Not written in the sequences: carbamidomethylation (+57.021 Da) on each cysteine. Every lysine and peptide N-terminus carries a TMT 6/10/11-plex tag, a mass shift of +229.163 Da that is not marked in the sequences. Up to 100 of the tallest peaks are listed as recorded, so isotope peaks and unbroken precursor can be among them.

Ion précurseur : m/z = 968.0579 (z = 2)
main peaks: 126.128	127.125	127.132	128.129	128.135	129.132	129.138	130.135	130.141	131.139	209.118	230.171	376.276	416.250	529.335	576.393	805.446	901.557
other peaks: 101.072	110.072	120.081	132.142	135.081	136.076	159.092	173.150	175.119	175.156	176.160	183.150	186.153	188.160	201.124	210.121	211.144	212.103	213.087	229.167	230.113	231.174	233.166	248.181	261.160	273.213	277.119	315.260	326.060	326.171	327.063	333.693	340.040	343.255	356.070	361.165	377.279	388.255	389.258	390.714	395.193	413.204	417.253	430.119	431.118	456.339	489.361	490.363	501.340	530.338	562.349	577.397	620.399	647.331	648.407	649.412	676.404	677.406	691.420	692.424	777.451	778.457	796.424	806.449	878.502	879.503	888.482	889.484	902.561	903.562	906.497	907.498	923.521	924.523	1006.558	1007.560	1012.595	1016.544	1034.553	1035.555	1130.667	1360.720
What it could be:
* WLFETQPLDSIK	0.99
Molecular formula: C86[13C]8H145N17[15N]2O24
Precursor mass error: +4.8 ppm
Intensity explained: 85%
Backbone bonds with an ion: 10 of 11
Protein match: Xin actin-binding repeat-containing protein 2 (Xirp2, Q4U4S6)
Assigned peaks:
imm(Q) 101.07
imm(F) 120.08
reporter ion 126.13
reporter ion 127.13
reporter ion 127.13
reporter ion 128.13
reporter ion 128.14
reporter ion 129.13
reporter ion 129.14
reporter ion 130.14
reporter ion 130.14
reporter ion 131.14
reporter ion isotope 132.14
imm(W) 159.09
PL-CO internal 183.15
SI internal 201.12
PL internal 211.14
TQ-H2O internal 212.10
TQ internal 230.11
intact tag 230.17
intact tag isotope 231.17
LF-CO internal 233.17
LF internal 261.16
FE internal 277.12
PLD internal 326.17
y1 376.28
y1 isotope 377.28
a1 388.26
a1 isotope 389.26
PLDS internal 413.20
b1 416.25
b1 isotope 417.25
y2 489.36
y2 isotope 490.36
a2 501.34
b2 529.34
b2 isotope 530.34
y3 576.39
y3 isotope 577.40
a3 648.41
a3 isotope 649.41
b3 676.40
b3 isotope 677.41
y4 691.42
y4 isotope 692.42
a4 777.45
a4 isotope 778.46
b4 805.45
b4 isotope 806.45
a5 878.50
a5 isotope 879.50
b5-H2O 888.48
b5-H2O isotope 889.48
y6 901.56
y6 isotope 902.56
y6 2nd isotope 903.56
b5 906.50
b5 isotope 907.50
a6 1006.56
a6 isotope 1007.56
y7-NH3 1012.60
b6-H2O 1016.54
b6 1034.55
b6 isotope 1035.56
y8 1130.67

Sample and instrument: Species of origin: Mus musculus. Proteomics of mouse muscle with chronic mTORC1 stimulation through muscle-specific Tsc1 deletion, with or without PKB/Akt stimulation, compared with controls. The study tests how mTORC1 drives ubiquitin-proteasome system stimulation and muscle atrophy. The sample: material: skeletal muscle. The sample was digested using trypsin. The spectra were recorded on Q Exactive HF.